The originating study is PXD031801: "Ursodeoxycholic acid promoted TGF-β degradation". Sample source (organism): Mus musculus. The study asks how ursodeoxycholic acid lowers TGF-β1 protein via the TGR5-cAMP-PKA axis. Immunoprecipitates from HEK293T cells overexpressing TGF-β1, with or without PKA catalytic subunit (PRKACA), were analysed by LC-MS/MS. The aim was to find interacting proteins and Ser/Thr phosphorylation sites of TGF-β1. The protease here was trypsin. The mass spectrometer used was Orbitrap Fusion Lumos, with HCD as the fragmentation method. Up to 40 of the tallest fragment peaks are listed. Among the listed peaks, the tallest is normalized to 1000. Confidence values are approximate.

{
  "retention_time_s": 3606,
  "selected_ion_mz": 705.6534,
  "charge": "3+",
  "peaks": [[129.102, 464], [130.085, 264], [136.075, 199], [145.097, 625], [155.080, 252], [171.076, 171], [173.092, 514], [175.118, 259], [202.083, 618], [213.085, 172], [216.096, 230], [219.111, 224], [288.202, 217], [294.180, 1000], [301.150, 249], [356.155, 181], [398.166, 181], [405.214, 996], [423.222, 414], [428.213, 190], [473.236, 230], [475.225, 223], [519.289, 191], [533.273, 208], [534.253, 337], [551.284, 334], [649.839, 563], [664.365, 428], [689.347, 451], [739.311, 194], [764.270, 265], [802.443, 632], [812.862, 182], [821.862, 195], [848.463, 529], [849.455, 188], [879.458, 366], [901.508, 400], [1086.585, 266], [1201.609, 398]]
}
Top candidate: ATSNVFAMFDQSQIQEFK, carrying an aluminium ion in place of three protons (+23.958 Da) at an undetermined site
Estimated confidence: tentative
Precursor neutral mass: 2113.938 Da
What each peak is:
- 294.18: y2 +FK
- 423.22: y3 +E
- 551.28: y4 +Q
- 664.37: y5 +I
- 879.46: y7 +SQ
- 821.86: y13 2+
- 173.09: b2 +AT
- 473.24: b5 +SNV
- 129.10: y1-H2O
- 130.09: y1-NH3
- 405.21: y3-H2O
- 533.27: y4-H2O
- 534.25: y4-NH3
- 812.86: y13-H2O 2+
- 155.08: b2-H2O
- 356.16: b4-H2O
- 145.10: a2
- 202.08: SN internal
- 216.10: QS internal
- 219.11: FA internal
- 301.15: SNV internal